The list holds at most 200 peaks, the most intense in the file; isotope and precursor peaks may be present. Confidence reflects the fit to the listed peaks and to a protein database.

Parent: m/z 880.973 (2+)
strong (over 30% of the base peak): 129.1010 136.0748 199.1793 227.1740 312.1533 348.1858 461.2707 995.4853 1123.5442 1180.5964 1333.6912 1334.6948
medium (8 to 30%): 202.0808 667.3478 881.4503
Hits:
* ILSNPLQFNAAMISNK | highly likely
Calculated mass: 1759.9291 Da
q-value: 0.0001
Protein match: Ubiquitin carboxyl-terminal hydrolase 10 (UBP10, P53874)
Taxon: Saccharomyces cerevisiae
Precursor neutral mass: 1759.931 Da
Order not fixed by the main ion series: S3-N4, P5-L6, F8-M12, S14-K16
Peak assignments:
348.1858 → y_3
461.2707 → y_4
995.4853 → y_9
1123.5442 → y_10
1333.6912 → y_12
667.3478 → y_12^2+
227.1740 → b_2
129.1010 → y_1-H2O
199.1793 → a_2
202.0808 → internal SN
1334.6948 → y_12 isotope

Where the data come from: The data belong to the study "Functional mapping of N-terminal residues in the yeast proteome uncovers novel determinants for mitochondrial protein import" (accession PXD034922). Taxonomy: Saccharomyces cerevisiae. The study tests whether N-terminal acetyltransferases NatA, NatB and NatC bind translating ribosomes that make specific sets of proteins, especially mitochondrial precursors for NatC. Protein A-tagged catalytic subunits (Ard1p, Nat3p, Mak3p) were immunoprecipitated by selective translating ribosome affinity purification, with an untagged strain as control. Co-purified proteins were identified by label-free LC-MS/MS in two independent experiments. Digestion enzyme: trypsin. MS2 spectra: HCD, acquired on Q Exactive.